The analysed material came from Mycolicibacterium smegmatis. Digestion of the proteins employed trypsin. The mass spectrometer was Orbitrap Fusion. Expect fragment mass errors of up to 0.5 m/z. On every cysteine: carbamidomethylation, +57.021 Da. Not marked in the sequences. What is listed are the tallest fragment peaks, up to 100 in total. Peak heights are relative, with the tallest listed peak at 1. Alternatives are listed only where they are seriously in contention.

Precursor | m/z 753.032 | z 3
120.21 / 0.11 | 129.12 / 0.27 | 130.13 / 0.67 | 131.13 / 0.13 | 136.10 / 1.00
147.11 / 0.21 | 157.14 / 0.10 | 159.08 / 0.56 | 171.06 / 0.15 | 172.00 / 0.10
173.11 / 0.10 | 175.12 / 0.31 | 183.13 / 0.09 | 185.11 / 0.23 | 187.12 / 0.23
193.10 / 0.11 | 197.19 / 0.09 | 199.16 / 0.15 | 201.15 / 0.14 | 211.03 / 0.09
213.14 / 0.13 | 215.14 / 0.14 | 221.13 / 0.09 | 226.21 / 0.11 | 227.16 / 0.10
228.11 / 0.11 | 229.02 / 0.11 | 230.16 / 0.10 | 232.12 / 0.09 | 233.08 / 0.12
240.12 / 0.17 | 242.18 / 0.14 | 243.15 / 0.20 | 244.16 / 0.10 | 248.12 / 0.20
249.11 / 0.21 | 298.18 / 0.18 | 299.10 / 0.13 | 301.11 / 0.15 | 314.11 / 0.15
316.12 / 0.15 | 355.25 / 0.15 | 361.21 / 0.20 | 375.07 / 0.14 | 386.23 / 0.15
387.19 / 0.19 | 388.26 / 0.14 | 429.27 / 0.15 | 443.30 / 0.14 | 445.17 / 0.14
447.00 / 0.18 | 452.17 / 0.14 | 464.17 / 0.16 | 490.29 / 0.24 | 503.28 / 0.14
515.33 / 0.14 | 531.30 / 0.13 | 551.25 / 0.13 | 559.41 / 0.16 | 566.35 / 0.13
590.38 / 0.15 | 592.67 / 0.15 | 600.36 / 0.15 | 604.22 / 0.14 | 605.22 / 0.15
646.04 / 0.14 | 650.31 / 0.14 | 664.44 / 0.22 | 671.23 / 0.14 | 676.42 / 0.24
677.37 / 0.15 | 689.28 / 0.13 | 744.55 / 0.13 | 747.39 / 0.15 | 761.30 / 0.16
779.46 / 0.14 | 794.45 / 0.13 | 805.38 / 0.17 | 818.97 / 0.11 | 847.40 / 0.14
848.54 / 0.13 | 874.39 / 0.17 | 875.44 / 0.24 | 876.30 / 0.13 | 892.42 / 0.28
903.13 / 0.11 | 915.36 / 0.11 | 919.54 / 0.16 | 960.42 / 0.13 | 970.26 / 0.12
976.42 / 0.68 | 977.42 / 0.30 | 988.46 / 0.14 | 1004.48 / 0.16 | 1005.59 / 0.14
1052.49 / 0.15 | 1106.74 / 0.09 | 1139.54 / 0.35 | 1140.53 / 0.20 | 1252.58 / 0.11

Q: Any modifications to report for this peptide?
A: No, none to report.

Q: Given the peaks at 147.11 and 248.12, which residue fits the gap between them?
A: They sit 101.01 apart, and that matches threonine (T) (residue mass 101.05).

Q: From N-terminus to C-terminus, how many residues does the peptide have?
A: 18 residues.

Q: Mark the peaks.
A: 147.11 y1 | 248.12 y2 | 361.21 y3 | 490.29 y4 | 676.42 y5 | 805.38 y6 | 919.54 y7 | 976.42 y8 | 1139.54 y9 | 1252.58 y10 | 650.31 b5 | 892.42 b7 | 129.12 y1-H2O | 130.13 y1-NH3 | 874.39 b7-H2O | 988.46 b8-NH3 | 120.21 Imm-F | 136.10 Imm-Y | 159.08 Imm-W | 977.42 y8 isotope | 1140.53 y9 isotope

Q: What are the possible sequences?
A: WDNSFLEILYGNEWELTK
Conf.: secure

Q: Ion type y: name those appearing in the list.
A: y1, y2, y3, y4, y5, y6, y7, y8, y9 and y10.

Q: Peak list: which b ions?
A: b5 and b7.

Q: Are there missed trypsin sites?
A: No.

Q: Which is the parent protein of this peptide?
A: Catalase-peroxidase 1 (katG1, A0R609), residues 335 to 352.